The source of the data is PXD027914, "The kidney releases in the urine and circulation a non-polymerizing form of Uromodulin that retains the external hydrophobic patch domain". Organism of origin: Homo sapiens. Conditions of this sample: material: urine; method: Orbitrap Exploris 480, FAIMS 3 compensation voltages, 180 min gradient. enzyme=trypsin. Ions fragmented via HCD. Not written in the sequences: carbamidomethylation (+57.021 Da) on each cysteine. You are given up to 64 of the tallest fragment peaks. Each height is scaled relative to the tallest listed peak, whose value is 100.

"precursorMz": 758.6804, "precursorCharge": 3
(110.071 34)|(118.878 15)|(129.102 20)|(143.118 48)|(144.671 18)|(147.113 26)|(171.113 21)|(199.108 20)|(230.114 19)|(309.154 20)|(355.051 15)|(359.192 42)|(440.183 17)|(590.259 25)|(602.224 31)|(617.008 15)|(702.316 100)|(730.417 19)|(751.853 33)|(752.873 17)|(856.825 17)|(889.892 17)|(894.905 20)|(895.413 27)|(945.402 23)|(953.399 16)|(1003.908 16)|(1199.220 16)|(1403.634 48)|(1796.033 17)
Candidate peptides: {"AVPTQCDVPPNSRFDCAPDK": "high"}
Calculated mass: 2273.0205 Da | Intensity explained: 61% | Backbone bonds with an ion: 7 of 19 | Protein: Lysosomal alpha-glucosidase (GAA, P10253)
Fragment ions:
(110.071 34) = unknown|(118.878 15) = unknown|(129.102 20) = y1-18|(143.118 48) = a2|(144.671 18) = unknown|(147.113 26) = y1|(171.113 21) = b2|(199.108 20) = int PT|(230.114 19) = int TQ|(309.154 20) = int PPN|(355.051 15) = unknown|(359.192 42) = y3|(440.183 17) = unknown|(590.259 25) = y5|(602.224 31) = int PTQCD|(617.008 15) = unknown|(702.316 100) = y12^2+|(730.417 19) = unknown|(751.853 33) = y13^2+|(752.873 17) = unknown|(856.825 17) = unknown|(889.892 17) = unknown|(894.905 20) = unknown|(895.413 27) = unknown|(945.402 23) = unknown|(953.399 16) = y16^2+|(1003.908 16) = unknown|(1199.220 16) = unknown|(1403.634 48) = y12|(1796.033 17) = unknown